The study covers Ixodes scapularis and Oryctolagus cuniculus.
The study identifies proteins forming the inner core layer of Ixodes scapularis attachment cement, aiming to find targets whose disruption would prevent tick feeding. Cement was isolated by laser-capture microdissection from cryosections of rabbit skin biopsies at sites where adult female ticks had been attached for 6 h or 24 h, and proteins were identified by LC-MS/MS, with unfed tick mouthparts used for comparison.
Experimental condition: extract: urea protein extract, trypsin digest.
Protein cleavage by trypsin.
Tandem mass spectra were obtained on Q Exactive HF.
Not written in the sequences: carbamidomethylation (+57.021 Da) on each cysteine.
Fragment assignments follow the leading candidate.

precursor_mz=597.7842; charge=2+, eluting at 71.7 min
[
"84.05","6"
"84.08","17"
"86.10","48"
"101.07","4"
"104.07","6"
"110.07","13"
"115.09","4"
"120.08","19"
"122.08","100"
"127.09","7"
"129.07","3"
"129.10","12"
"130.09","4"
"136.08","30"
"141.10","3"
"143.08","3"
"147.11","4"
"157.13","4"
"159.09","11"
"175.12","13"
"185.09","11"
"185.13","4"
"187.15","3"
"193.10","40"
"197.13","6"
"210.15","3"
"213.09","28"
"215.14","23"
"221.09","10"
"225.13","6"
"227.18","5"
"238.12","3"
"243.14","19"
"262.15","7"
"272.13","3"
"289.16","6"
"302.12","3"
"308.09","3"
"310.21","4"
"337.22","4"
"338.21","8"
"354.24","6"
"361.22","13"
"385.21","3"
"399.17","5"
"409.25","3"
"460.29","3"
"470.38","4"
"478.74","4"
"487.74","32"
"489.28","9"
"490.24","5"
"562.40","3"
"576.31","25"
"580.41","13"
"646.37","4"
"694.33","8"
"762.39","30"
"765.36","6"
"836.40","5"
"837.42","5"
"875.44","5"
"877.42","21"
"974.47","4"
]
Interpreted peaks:
m/z 84.05: immonium Q-NH3
m/z 101.07: immonium Q
m/z 136.08: immonium Y
m/z 159.09: immonium W
m/z 175.12: y1+
m/z 193.10: a2+
m/z 221.09: b2+
m/z 262.15: y2+
m/z 361.22: y3+
m/z 399.17: int(PDW)
m/z 478.74: y8-H2O++
m/z 487.74: y8++
m/z 489.28: y4+
m/z 576.31: y5+
m/z 762.39: y6+
m/z 877.42: y7+
m/z 974.47: y8+
Possible sequences: {"GYPDWSQVSR": "99%"}
Modifications: none
Elemental formula: C53H75N15O17
Precursor error: +6.1 ppm
Matched intensity: 36%
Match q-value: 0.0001
Observed mass: 1193.554 Da